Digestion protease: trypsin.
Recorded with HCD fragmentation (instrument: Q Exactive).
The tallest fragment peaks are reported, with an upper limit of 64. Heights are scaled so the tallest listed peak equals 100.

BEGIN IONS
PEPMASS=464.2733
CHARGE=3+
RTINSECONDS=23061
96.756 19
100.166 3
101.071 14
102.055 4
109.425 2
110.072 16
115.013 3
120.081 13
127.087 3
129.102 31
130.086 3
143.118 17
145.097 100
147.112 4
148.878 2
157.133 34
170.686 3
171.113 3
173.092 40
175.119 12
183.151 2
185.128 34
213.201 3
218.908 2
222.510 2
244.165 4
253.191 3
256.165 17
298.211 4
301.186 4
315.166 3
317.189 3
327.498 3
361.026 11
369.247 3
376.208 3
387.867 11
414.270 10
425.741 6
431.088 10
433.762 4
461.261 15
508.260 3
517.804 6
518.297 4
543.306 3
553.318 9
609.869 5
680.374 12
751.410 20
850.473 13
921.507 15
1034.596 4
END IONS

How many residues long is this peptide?
Length: 14 residues.

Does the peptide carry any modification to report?
No.

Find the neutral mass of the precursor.
From (m/z − 1.00728) × 3 we get 1389.798 Da.

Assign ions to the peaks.
  147.112 y1
  244.165 y2
  301.186 y3
  414.270 y4
  543.306 y5
  680.374 y6
  751.410 y7
  376.208 y7^2+
  850.473 y8
  425.741 y8^2+
  921.507 y9
  461.261 y9^2+
  1034.596 y10
  517.804 y10^2+
  553.318 y11^2+
  609.869 y12^2+
  173.092 b2
  129.102 y1-H2O
  130.086 y1-NH3
  145.097 a2
  143.118 AV-CO internal
  157.133 AL-CO internal
  171.113 AV internal
  185.128 AL internal
  256.165 ALA internal
  298.211 LAL internal
  369.247 ALAL internal
  102.055 imm E
  110.072 imm H

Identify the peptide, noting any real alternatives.
1. TALALAVAHELGPK (prob. 99%)

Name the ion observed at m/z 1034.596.
The ion y10 accounts for m/z 1034.596: the last 10 residues (LAVAHELGPK), charge 1+.